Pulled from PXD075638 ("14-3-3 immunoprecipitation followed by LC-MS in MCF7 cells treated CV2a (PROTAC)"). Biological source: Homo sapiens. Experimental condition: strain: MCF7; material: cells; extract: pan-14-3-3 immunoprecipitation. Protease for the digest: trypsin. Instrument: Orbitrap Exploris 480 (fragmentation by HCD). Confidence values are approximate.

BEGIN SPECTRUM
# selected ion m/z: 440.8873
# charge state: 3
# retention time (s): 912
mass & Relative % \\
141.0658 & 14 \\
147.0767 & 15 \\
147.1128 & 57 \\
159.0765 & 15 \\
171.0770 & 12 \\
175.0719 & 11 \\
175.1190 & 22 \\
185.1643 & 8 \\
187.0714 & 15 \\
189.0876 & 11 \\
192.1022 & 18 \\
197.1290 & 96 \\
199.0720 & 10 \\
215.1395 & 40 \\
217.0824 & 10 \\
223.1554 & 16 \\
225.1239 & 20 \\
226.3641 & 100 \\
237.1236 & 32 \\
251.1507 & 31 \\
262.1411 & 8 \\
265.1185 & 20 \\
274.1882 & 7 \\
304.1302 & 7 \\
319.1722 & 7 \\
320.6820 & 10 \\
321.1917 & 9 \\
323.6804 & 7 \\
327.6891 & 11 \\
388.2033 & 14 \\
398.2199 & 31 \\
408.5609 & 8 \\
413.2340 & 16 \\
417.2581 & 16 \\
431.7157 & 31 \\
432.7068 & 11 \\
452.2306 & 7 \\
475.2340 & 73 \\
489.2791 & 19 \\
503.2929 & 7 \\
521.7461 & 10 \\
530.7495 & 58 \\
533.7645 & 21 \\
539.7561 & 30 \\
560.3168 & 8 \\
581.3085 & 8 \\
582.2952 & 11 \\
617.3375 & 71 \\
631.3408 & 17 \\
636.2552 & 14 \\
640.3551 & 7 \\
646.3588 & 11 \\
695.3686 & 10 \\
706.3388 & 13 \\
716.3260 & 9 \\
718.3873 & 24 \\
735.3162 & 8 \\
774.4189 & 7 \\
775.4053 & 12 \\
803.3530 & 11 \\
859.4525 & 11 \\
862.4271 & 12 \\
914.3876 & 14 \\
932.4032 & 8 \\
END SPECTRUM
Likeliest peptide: LQSESTNNGKNK picked at isotope +1
ID confidence: 80%
Close rivals: LQ[Deamidated]SESTNNGKNK, 10%
Either deamidation, or the instrument picked a heavier isotope.
From protein: Exosome RNA helicase MTR4 (MTREX, P42285)
Position in protein: 52-63
Protein's organism: Homo sapiens
Neutral mass: 1319.640 Da (M+1 peak)
Fragment matches (best match):
147.1128	y1
225.1239	b2-NH3
388.2033	y7(2+)
431.7157	y8(2+)
521.7461	b10-NH3(2+)
530.7495	y10-H2O(2+)
539.7561	y10(2+)
560.3168	y5
775.4053	y7
862.4271	y8
914.3876	b9-NH3